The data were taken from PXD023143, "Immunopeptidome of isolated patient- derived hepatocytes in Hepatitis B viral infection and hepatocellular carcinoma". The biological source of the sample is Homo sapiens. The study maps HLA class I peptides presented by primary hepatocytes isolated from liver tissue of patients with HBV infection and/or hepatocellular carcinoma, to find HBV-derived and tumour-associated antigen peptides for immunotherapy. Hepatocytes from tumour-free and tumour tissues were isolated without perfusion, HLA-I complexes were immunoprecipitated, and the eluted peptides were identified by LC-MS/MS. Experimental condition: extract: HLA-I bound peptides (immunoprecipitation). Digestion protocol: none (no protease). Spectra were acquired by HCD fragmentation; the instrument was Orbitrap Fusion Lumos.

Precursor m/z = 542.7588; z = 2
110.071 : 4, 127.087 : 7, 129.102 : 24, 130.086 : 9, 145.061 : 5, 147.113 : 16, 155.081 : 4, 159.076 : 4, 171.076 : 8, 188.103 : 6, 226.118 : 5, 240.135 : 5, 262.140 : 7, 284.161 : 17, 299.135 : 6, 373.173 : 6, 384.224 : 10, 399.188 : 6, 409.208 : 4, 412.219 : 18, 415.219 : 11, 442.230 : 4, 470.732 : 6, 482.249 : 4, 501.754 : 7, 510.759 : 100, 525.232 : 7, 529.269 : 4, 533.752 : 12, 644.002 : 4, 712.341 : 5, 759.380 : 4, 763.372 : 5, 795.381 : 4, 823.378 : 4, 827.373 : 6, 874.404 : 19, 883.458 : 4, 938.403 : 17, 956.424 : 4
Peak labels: 147.113 = y1 | 262.140 = y2 | 409.208 = y3 | 712.341 = y5 | 827.373 = y6 | 470.732 = y7^2 | 145.061 = b2 | 373.173 = b4 | 529.269 = b5 | 823.378 = b7 | 938.403 = b8 | 129.102 = y1-18 | 130.086 = y1-17 | 763.372 = y6-64 | 240.135 = b3-18 | 759.380 = b7-64 | 874.404 = b8-64 | 795.381 = a7 | 510.759 = prec-64^2 | 533.752 = prec-18^2
Candidates, best first:
  GSIDRM(ox)FDK, probability 0.99
Elemental formula: C45H73N13O16S
Calculated monoisotopic mass: 1083.5019 Da
Error: +1.1 ppm
Bonds covered: 7 of 8
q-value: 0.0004
Source protein: AP-3 complex subunit delta-1 (AP3D1, O14617)
Location: 8-16
Order taken from the database: G1-S2